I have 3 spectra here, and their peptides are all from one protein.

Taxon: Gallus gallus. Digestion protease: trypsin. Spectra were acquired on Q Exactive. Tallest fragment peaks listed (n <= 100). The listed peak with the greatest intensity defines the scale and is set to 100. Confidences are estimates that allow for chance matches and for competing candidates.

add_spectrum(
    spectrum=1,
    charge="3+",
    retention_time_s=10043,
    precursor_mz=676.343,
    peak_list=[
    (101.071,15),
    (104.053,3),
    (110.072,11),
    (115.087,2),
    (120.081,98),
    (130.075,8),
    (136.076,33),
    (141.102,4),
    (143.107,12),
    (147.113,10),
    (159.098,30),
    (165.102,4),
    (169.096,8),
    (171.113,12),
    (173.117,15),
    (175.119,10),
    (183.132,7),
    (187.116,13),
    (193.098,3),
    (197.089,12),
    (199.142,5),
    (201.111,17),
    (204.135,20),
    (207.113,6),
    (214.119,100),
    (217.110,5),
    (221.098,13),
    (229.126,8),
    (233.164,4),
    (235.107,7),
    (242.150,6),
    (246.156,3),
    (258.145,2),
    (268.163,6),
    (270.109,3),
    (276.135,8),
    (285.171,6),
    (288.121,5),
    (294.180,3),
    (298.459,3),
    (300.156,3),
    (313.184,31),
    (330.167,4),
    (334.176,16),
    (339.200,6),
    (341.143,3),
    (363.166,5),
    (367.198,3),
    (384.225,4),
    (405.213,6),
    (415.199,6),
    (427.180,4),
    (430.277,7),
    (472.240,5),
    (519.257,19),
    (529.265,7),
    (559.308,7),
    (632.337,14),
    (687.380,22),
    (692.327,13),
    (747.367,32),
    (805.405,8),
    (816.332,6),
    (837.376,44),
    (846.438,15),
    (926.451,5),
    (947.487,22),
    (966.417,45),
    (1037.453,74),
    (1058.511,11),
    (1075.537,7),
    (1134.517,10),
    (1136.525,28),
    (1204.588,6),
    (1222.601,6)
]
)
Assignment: YGIAATDIFQTVDLWEGK
Confidence: very high, 99%
Other candidates: none
Marked peaks: imm Q (101.071); imm F (120.081); imm Y (136.076); y1 (147.113); a2 (193.098); y2 (204.135); int(GIA) (242.150); int(ATD-H2O) (270.109); int(ATD) (288.121); int(TDI) (330.167); b3 (334.176); b4 (405.213); int(DLW) (415.199); y4 (519.257); y9-H2O^2+ (529.265); y5 (632.337); b7 (692.327); y6 (747.367); b8 (805.405); y7 (846.438); y8 (947.487); y9-NH3 (1058.511); y9 (1075.537); y10-H2O (1204.588); y10 (1222.601)

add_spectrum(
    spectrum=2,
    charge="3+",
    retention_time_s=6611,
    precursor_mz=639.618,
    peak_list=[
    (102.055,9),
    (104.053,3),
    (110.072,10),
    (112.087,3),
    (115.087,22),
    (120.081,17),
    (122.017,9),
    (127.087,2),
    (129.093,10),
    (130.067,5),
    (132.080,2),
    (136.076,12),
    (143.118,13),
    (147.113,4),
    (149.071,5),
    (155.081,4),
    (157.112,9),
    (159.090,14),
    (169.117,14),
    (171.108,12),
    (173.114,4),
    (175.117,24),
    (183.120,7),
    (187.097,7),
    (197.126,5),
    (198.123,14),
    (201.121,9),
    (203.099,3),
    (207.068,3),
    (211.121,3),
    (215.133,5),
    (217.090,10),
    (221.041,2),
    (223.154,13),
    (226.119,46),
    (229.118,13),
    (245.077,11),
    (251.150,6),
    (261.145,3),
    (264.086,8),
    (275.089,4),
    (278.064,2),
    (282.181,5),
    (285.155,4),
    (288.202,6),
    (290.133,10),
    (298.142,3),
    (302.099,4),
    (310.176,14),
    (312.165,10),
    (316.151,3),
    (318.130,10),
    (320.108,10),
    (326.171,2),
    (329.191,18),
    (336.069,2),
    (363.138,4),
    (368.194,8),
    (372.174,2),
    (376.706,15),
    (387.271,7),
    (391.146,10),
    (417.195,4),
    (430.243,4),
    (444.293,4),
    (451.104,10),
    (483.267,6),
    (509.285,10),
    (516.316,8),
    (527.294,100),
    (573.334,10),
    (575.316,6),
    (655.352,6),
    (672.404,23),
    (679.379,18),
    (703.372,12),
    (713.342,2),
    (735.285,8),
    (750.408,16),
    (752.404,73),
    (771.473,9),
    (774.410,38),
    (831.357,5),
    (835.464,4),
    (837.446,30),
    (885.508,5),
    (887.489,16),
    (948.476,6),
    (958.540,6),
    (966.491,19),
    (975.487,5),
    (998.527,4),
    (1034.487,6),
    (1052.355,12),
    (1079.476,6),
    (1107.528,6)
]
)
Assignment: WMVGQC(mmts)GEDIPQPTPGR
Confidence: very high, 99%
Other candidates: none
Marked peaks: imm E (102.055); imm M (104.053); imm R-NH3 (112.087); imm W (159.090); y1 (175.117); int(VGQ) (285.155); a2 (290.133); int(GED) (302.099); y3-NH3 (312.165); b2 (318.130); int(DIP) (326.171); y3 (329.191); int(C(mmts)GE) (336.069); y7-NH3^2+ (368.194); y7^2+ (376.706); b3 (417.195); y4 (430.243); y5-H2O (509.285); y5 (527.294); y6 (655.352); y7 (752.404); b9 (1052.355)
Probably mixed in: DEC(mmts)NVVEVIGR, charge 2, m/z 639.79; its peaks: b2 (245.077); y4 (444.293); y5 (573.334); y6 (672.404); y7 (771.473)

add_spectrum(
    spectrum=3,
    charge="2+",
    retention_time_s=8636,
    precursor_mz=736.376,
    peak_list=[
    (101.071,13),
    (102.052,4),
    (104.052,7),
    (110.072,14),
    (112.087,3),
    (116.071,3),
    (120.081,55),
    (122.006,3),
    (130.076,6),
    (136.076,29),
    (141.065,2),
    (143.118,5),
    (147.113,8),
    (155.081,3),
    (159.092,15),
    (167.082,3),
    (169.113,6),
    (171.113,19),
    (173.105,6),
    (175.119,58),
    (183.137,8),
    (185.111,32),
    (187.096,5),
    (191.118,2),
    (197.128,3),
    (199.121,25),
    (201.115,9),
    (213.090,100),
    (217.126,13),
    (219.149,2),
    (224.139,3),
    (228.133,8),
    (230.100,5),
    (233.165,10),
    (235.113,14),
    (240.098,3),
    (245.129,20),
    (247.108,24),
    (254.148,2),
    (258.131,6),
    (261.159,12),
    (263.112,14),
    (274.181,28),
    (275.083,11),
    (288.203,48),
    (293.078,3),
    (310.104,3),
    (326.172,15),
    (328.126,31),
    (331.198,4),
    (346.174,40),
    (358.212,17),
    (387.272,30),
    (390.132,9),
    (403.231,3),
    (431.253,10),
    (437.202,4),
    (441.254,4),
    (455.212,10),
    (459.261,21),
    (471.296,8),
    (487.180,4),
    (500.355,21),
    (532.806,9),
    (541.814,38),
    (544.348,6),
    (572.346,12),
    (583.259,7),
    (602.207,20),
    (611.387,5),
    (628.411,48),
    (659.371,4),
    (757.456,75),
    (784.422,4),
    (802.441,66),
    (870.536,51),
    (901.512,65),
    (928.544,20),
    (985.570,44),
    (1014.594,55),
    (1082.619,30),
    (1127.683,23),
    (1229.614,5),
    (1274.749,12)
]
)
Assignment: (pyro)-QYDPDLEQLLVR
Confidence: very high, 99%
Other candidates: none
Marked peaks: imm Q (101.071); imm R-NH3 (112.087); imm Y (136.076); y1 (175.119); a2 (247.108); int(PDL) (326.172); y3 (387.272); b3 (390.132); int(PDLE) (455.212); b4 (487.180); y4 (500.355); y9-H2O^2+ (532.806); y9^2+ (541.814); b5 (602.207); y5-NH3 (611.387); y5 (628.411); y6 (757.456); y7 (870.536); y8 (985.570); y9 (1082.619)
Probably mixed in: TPFLLVGTQIDLR, charge 2, m/z 736.93; its peaks: y2 (288.203); b3 (346.174); y3 (403.231); b4 (459.261); b5 (572.346); y7 (802.441); y8 (901.512); y9 (1014.594); y10 (1127.683); y11 (1274.749)

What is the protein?
Transgelin (TAGLN2, A0A8V1ALH2).

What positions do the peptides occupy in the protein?
QYDPDLEQLLVR (115-126), WMVGQCGEDIPQPTPGR (127-143), YGIAATDIFQTVDLWEGK (197-214).

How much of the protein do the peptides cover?
16%, that is 47 of 293 residues.